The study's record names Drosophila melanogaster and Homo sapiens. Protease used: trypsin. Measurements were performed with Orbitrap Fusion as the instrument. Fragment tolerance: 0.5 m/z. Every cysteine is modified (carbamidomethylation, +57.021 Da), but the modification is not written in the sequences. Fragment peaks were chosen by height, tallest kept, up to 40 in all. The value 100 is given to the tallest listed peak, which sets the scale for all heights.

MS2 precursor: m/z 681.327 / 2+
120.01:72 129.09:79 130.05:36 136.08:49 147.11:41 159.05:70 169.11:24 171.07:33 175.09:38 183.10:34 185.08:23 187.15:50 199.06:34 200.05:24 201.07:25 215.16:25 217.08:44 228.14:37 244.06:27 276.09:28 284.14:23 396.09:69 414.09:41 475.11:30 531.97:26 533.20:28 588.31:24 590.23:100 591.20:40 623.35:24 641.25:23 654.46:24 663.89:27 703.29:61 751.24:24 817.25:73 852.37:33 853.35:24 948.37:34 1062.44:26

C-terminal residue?
Residue: arginine (R).

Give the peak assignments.
175.09 y1, 276.09 y2, 533.20 y5, 590.23 y6, 703.29 y7, 817.25 y8, 948.37 y9, 169.11 b2, 414.09 b5, 588.31 y12-H2O 2+, 396.09 b5-H2O, 641.25 b7-H2O, 228.14 a3, 591.20 y6 13C

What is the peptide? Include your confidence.
* [Gln->pyro-Glu]-QGSGTMNLGGSLTR (near certain)

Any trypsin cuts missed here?
It has none.

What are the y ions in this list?
y1, y2, y5, y6, y7, y8 and y9.

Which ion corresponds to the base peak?
m/z 590.23 is identified as y6, representing the last 6 residues (GGSLTR), charge 1+.

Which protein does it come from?
F-actin-capping protein subunit beta (cpb, P48603, Drosophila melanogaster), residues 182 to 195.